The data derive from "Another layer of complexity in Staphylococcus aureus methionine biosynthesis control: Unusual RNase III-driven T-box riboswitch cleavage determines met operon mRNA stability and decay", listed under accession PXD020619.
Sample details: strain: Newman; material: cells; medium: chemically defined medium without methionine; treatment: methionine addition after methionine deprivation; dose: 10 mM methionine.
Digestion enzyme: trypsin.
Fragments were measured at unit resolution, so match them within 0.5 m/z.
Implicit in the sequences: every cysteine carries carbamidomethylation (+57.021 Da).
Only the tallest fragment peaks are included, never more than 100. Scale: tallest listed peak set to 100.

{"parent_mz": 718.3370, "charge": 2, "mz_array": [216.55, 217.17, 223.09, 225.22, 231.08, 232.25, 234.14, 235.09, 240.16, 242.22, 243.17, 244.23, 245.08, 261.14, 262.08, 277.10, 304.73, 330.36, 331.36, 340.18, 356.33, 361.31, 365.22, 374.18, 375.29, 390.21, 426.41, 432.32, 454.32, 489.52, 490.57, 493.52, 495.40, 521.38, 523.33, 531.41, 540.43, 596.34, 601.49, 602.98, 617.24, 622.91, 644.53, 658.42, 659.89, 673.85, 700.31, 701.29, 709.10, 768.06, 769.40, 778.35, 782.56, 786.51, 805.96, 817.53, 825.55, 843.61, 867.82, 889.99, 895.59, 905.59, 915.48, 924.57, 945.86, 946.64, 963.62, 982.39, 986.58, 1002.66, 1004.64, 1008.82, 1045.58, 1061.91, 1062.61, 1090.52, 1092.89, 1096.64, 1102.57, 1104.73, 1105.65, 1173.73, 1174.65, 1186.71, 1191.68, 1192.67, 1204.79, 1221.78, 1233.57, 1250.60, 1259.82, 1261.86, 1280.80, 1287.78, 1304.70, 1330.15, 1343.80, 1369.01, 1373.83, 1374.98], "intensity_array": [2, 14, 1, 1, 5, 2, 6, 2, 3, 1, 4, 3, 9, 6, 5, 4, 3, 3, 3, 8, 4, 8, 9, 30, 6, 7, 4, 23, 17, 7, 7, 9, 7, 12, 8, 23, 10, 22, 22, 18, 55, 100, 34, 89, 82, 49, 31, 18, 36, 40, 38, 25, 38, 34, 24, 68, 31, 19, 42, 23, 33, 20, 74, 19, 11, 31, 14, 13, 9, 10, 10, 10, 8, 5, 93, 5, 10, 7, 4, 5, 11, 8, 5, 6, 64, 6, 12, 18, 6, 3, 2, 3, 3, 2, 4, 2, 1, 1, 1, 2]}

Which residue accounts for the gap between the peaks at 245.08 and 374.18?
Measured gap 129.10 versus residue mass 129.04: a match to glutamate (E).

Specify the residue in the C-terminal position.
Alanine, A.

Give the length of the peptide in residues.
Residue count: 12.

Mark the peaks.
340.18	y3 +HLA
454.32	y4 +N
601.49	y5 +F
658.42	y6 +G
786.51	y7 +Q
915.48	y8 +E
1062.61	y9 +F
1191.68	y10 +E
596.34	y10^2+
1304.70	y11 +L
245.08	b2 +ML
374.18	b3 +E
521.38	b4 +F
778.35	b6 +EQ
982.39	b8 +GF
1096.64	b9 +N
1233.57	b10 +H
673.85	b11^2+ +L
1045.58	y9-17
1173.73	y10-18
356.33	b3-18
217.17	a2
709.10	precursor-18^2+
375.29	b3 isotope
1192.67	y10 isotope

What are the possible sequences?
MLEFEQGFNHLA
Match confidence: high, 99%

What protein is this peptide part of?
Cell division protein FtsZ (ftsZ, P0A031), residues 1 to 12 (shared; other genes: 1).

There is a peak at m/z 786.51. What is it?
The signal at m/z 786.51 is annotated y7: the last 7 residues (QGFNHLA), charge 1+.